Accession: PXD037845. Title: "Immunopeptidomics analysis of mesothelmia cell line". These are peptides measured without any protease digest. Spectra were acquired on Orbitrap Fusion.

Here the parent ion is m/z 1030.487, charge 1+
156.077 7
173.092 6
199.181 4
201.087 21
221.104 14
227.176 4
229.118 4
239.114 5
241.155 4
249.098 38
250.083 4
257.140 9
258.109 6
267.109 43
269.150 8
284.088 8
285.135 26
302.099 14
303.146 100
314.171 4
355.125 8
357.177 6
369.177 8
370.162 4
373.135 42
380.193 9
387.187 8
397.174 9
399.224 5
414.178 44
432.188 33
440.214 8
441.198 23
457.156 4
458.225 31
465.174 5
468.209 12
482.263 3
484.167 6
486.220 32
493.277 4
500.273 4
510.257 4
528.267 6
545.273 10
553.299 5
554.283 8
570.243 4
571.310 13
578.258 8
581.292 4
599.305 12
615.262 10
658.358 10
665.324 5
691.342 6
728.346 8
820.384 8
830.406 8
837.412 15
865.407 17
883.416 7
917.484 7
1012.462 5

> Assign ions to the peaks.
a2 (173.09); int LI-CO (199.18); b2 (201.09); int LI (227.18); int DL (229.12); int EH-CO (239.11); int EH-H2O (249.10); b3 (258.11); int EH (267.11); int EGD-H2O (284.09); y2-H2O (285.14); int EGD (302.10); y2 (303.15); b4-H2O (355.13); b4 (373.14); int IEH (380.19); int GDLI (399.22); y3-H2O (414.18); y3 (432.19); a5 (458.23); b5-H2O (468.21); b5 (486.22); int LIEH (493.28); y4 (545.27); a6 (571.31); b6-H2O (581.29); b6 (599.31); y5 (658.36); b7 (728.35); y7 (830.41); a8 (837.41); b8 (865.41)

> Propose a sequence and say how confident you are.
AEGDLIEHF (confident, 99%)

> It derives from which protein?
Heterogeneous nuclear ribonucleoprotein A0 (HNRNPA0, Q13151), residues 110 to 118.

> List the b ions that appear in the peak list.
b2, b3, b4, b5, b6, b7 and b8.